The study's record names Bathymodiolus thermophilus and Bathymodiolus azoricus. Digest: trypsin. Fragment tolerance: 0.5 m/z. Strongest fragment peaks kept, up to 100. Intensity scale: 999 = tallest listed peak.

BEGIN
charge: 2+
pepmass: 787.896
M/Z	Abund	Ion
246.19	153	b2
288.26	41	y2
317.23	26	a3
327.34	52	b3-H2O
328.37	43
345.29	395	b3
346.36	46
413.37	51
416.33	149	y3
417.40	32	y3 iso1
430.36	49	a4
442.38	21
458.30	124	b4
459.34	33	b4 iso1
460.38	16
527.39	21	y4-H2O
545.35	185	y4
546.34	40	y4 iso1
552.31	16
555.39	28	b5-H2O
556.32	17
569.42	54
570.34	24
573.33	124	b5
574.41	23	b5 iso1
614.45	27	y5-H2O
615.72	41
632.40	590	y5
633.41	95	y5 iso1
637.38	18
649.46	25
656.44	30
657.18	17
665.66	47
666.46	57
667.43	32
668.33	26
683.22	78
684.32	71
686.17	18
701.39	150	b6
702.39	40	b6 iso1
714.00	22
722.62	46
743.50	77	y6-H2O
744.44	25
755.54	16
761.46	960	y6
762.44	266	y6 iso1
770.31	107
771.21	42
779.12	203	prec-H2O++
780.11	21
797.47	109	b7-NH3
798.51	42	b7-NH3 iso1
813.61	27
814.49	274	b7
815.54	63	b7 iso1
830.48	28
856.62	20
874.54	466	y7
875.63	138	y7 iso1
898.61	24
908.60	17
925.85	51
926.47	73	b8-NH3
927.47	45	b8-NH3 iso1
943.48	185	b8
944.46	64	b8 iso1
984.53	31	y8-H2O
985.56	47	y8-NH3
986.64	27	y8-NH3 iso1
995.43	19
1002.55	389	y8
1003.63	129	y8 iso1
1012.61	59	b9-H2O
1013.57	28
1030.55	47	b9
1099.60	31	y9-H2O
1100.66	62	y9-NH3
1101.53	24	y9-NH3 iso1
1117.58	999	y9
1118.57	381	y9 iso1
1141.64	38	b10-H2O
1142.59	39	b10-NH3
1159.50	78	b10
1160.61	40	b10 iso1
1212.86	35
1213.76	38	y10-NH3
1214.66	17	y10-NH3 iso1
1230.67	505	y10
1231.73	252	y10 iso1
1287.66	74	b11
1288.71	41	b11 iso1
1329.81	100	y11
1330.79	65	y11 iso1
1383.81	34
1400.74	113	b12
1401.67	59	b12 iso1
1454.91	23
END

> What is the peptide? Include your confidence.
MNVIDQIESEQLR (near certain)

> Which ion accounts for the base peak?
That peak, m/z 1117.58, is y9: the last 9 residues (DQIESEQLR), charge 1+.

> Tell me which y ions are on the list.
y2, y3, y4, y5, y6, y7, y8, y9, y10 and y11.

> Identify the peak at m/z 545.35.
The ion at m/z 545.35 is y4, corresponding to the last 4 residues (EQLR), charge 1+.